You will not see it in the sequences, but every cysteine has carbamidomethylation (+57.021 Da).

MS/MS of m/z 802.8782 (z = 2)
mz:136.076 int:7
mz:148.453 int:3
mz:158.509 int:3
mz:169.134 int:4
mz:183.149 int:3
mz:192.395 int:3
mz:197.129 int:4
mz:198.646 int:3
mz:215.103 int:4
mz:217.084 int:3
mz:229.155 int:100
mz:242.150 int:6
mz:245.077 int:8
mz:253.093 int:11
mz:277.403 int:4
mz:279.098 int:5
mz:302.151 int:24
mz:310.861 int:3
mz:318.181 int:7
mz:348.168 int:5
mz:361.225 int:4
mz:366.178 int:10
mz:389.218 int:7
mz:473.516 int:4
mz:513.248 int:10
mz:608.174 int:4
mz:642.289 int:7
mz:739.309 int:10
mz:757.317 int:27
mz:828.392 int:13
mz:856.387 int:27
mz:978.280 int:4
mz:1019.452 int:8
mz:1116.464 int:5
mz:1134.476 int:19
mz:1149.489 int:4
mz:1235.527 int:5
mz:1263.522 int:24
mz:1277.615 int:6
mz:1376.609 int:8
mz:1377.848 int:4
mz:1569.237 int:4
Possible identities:
1. HDLFEDVYDELPL: 99%
Share of listed intensity explained: 75%
Cleavages seen: 10 of 12
Taxon: Caenorhabditis elegans
Residues the ladder does not order: H1-D2, P12-L13
Ion assignments: y2 229.16; b2 253.09; b3 366.18; b4 513.25; b5 642.29; b6 757.32; b7 856.39; b8 1019.45; b9 1134.48; b10 1263.52; b11 1376.61; b3-H2O 348.17; b6-H2O 739.31; b9-H2O 1116.46; a7 828.39; a10 1235.53; internal DV 215.10; internal ED-CO 217.08; internal ED 245.08; internal YD 279.10; imm. Y 136.08

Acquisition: The origin of the sample is Caenorhabditis elegans. Sample conditions: strain: syp-4::ha(ie29); gfp::cosa-1(meIs8); genotype: HA-tagged SYP-4, GFP-tagged COSA-1; material: meiotic nuclei from germline; time: young adult (48 hours after L1); medium: peptone-enriched nematode growth medium with E. coli OP50; treatment: bait: anti-HA antibody (SYP-4::HA); extract: anti-HA immunoprecipitation, in-gel digestion. The protease here was chymotrypsin.